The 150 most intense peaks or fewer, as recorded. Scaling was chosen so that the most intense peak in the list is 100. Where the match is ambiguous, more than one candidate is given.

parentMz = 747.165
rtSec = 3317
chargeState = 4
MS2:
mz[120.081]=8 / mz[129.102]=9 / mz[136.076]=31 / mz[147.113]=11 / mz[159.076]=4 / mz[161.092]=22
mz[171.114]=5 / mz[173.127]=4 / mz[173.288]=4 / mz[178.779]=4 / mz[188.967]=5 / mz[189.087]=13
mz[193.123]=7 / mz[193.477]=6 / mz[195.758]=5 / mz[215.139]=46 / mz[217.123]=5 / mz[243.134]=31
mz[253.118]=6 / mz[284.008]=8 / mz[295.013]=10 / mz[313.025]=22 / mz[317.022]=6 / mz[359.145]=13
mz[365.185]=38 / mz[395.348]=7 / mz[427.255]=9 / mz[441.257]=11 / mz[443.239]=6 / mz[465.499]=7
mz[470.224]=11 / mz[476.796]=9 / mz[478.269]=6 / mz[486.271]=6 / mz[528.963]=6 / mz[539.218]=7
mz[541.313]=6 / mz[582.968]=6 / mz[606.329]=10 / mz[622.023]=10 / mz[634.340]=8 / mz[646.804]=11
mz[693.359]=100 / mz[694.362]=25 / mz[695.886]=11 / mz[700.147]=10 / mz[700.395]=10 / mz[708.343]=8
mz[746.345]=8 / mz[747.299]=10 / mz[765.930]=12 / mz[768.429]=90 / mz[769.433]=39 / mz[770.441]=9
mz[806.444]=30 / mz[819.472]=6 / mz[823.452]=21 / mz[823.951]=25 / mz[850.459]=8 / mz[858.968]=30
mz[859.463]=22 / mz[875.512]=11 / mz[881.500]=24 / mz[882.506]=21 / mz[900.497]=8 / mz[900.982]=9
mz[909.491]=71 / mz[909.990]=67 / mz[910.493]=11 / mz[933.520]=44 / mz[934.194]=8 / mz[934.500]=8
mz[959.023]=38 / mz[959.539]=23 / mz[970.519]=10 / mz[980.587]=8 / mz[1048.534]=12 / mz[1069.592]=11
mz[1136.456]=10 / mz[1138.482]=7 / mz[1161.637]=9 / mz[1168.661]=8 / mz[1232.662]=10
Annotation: 129.102 [y1-H2O], 147.113 [y1], 161.092 [a2], 171.114 [int(AV)], 189.087 [b2], 365.185 [y3], 470.224 [int(PGSLD)], 478.269 [y4], 606.329 [y5], 693.359 [y6], 694.362 [y6 isotope], 700.147 [y27++++], 700.395 [y27++++ isotope], 765.930 [y14++], 806.444 [y7], 823.452 [y15++], 823.951 [y15++ isotope], 850.459 [y16-NH3++], 858.968 [y16++], 859.463 [y16++ isotope], 900.497 [y17-H2O++], 900.982 [y17-NH3++], 909.491 [y17++], 909.990 [y17++ isotope], 910.493 [y17++ 2nd isotope], 934.500 [y8], 959.023 [y18++], 970.519 [b10], 1048.534 [y9], 1069.592 [b11], 1161.637 [y10], 1168.661 [b12], 1232.662 [y11]
First choice: TSPGSLDKIAVVTADGKLALNQISQISMK, probability 99%
PTMs: none
Calculated mass: 2984.6216 Da
Explained intensity: 51%
Bonds covered: 17 of 28
Organism: Homo sapiens
Precursor neutral mass: 2984.631 Da
Residues whose order the peaks leave open: T1-S2, P3-A10, G16-L18, S27-M28

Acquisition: Derived from Homo sapiens. The proteins were cleaved with trypsin. Fragmented by HCD.